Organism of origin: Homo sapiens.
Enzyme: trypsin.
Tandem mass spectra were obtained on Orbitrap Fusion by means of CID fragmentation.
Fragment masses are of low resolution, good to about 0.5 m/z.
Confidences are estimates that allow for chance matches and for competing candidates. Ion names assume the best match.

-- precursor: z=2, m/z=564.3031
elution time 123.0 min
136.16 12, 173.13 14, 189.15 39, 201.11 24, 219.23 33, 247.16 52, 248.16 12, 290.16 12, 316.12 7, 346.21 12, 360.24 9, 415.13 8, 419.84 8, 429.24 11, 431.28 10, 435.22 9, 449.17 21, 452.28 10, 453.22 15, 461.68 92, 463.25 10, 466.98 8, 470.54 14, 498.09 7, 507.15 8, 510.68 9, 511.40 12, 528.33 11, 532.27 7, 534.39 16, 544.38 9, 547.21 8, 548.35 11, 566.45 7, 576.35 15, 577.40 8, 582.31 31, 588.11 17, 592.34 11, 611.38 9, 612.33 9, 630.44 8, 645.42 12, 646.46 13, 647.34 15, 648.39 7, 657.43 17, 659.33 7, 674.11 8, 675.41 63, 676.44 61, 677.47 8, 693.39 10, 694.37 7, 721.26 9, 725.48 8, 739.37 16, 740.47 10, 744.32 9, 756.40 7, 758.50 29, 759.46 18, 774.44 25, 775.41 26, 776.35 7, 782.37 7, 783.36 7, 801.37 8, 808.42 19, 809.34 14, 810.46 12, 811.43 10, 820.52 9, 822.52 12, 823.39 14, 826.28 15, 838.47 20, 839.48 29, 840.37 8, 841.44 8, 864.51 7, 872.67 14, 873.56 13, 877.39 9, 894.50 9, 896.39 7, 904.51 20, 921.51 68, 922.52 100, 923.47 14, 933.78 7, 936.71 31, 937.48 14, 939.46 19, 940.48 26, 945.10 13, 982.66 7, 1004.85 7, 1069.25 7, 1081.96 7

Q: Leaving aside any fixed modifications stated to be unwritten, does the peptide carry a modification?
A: No modifications to list.

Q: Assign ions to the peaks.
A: 189.15 y(2)+ +VA; 290.16 y(3)+ +T; 453.22 y(4)+ +Y; 566.45 y(5)+ +I; 247.16 b(2)+ +VF; 449.17 b(4)+ +SD; 675.41 b(6)+ +II; 838.47 b(7)+ +Y; 939.46 b(8)+ +T; 435.22 y(4)-H2O+; 548.35 y(5)-H2O+; 316.12 b(3)-H2O+; 431.28 b(4)-H2O+; 544.38 b(5)-H2O+; 657.43 b(6)-H2O+; 820.52 b(7)-H2O+; 921.51 b(8)-H2O+; 219.23 a(2)+; 136.16 Imm-Y

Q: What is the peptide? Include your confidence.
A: VFSDIIYTVA
Chance of being right: 0.99
Competing matches: none in contention